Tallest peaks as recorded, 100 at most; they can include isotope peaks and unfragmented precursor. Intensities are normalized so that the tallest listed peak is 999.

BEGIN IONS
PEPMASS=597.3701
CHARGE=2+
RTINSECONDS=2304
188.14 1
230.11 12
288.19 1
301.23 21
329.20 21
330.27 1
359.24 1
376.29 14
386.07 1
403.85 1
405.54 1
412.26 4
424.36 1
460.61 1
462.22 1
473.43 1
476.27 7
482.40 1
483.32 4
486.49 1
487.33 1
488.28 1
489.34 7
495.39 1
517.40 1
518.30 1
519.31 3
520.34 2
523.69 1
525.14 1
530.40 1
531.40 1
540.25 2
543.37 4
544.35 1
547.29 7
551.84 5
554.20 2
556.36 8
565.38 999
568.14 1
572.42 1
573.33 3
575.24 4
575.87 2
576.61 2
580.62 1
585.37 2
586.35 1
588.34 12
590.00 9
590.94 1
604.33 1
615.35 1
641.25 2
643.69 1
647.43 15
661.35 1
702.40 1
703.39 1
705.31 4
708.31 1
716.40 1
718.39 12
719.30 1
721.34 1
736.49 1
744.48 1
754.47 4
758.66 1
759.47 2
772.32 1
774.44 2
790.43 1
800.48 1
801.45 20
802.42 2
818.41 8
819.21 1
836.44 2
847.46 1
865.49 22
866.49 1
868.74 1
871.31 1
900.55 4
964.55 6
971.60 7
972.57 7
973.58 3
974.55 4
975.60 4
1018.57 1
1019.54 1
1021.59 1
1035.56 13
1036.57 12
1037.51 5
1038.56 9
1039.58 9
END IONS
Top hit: (tmt)-VM(ox)AGTLK(tmt) (prob. 90%)
Calculated monoisotopic mass: 1192.7255 Da | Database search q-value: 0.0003 | Protein: Pescadillo homolog (PES1, O00541) | Organism: Homo sapiens | Neutral mass: 1192.726 Da | Order not fixed by the main ion series: M2-K7
Matched peaks: 865.49 y6, 301.23 a1, 329.20 b1, 801.45 b6-NH3, 802.42 b6-NH3 isotope, 866.49 y6 isotope

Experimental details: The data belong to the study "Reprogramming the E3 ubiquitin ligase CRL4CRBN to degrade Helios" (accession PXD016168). The sample was taken from Homo sapiens. Sample conditions: run type: fraction series; strain: Jurkat; material: cells; health: T-cell acute lymphoblastic leukemia cell line; time: 4 hours; tmt channels: vehicle (DMSO) x3, ALV1 1 µM, ALV2 1 µM; fraction: 5. Proteins were cut into peptides with trypsin. For these measurements the instrument was Orbitrap Fusion Lumos and fragmentation was done by CID. Expect fragment mass errors of up to 0.5 m/z.